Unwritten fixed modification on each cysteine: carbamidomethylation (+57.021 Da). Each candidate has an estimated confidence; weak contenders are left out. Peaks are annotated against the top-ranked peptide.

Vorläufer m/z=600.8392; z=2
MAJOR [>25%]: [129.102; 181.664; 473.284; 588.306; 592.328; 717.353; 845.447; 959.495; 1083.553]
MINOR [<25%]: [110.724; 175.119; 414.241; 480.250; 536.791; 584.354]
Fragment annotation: 175.119 = y1; 473.284 = y4; 588.306 = y5; 717.353 = y6; 845.447 = y7; 959.495 = y8; 480.250 = y8(2+); 536.791 = y9(2+); 592.328 = parent-17(2+)
Top candidate: KINKEDGIQR (99%)
PTMs: none
Formula: C50H89N17O17
Theoretical neutral mass: 1199.6622 Da
Precursor mass error: +1.3 ppm
Matched intensity: 71%
Cleavages seen: 7 of 9
Protein: DNA gyrase subunit B (gyrB, P9WG45)
Residues: 600-609
Organism: Mycobacterium tuberculosis

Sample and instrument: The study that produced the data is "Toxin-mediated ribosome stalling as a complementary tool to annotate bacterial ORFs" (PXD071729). The sample was sourced from Mycobacterium tuberculosis H37Rv. Protease: trypsin. Spectra were acquired on Orbitrap Eclipse.